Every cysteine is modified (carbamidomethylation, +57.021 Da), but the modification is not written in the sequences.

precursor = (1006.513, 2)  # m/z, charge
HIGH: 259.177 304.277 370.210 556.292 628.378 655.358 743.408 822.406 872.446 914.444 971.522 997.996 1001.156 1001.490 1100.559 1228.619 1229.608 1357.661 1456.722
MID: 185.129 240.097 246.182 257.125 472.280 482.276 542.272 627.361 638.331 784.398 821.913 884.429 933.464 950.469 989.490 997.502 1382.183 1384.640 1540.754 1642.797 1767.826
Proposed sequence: LAGQWVEQEVEDRPEVK [almost certain, 99%]
Chemical formula: C88H138N24O30 | Protein's organism: Homo sapiens
Assignments: 185.13 -> b2; 246.18 -> y2; 257.13 -> int. AGQ; 370.21 -> b4; 472.28 -> y4; 482.28 -> int. RPEV; 542.27 -> y9-NH3^2; 556.29 -> b5; 627.36 -> a6; 628.38 -> y5; 638.33 -> b6-NH3; 655.36 -> b6; 743.41 -> y6; 784.40 -> b7; 821.91 -> y13^2; 872.45 -> y7; 914.44 -> y15^2; 933.46 -> b16^2; 971.52 -> y8; 997.50 -> prec-H2O^2; 998.00 -> prec-NH3^2; 1100.56 -> y9; 1228.62 -> y10; 1357.66 -> y11; 1384.64 -> b12; 1456.72 -> y12; 1540.75 -> b13; 1642.80 -> y13

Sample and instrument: The sample comes from Homo sapiens. Sample conditions: strain: U2OS; material: cells; method: Q Exactive HF; fraction: F2. The protein sample was treated with trypsin for digestion. The technique used to fragment the peptides was HCD.